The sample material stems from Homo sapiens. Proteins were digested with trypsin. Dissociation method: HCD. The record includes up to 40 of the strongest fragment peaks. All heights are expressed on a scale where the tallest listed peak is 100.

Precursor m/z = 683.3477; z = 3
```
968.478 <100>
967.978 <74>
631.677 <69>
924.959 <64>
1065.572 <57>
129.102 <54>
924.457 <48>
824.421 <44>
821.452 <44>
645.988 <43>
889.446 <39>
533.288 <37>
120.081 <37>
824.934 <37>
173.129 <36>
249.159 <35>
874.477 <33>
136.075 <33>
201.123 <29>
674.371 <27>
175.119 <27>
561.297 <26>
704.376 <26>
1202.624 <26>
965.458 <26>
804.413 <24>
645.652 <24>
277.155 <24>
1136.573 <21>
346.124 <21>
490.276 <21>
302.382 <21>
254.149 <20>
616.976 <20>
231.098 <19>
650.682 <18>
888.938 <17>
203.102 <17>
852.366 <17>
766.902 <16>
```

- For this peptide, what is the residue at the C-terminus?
  That is arginine (R).

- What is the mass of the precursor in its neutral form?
  2047.021 Da, which is the difference m/z − 1.00728 multiplied by 3.

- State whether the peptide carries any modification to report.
  The answer is no.

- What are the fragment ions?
  175.119 = y(1)+ +R | 561.297 = y(5)+ | 674.371 = y(6)+ +L | 821.452 = y(7)+ +F | 1065.572 = y(9)+ +PF | 533.288 = y(9)++ | 1202.624 = y(10)+ +H | 766.902 = y(13)++ +AMK | 824.421 = y(14)++ +D | 888.938 = y(15)++ +E | 924.457 = y(16)++ +A | 967.978 = y(17)++ +S | 645.652 = y(17)+++ | 201.123 = b(2)+ +IS | 804.413 = y(7)-NH3+ | 254.149 = b(3)-H2O+ | 965.458 = b(9)-H2O+ | 173.129 = a(2)+ | 120.081 = imm F | 645.988 = y(17)+++ M+1 | 924.959 = y(16)++ M+1 | 968.478 = y(17)++ M+1

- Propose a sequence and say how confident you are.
  - ISAEDAMKHPFFLSLGER, probability 99%
Another precursor seems to contribute: TEDFGLDVPAFR (2+, m/z 683.83): 231.098 = b(2)+ | 346.124 = b(3)+ | 490.276 = y(4)+ | 874.477 = y(8)+ | 1136.573 = y(10)+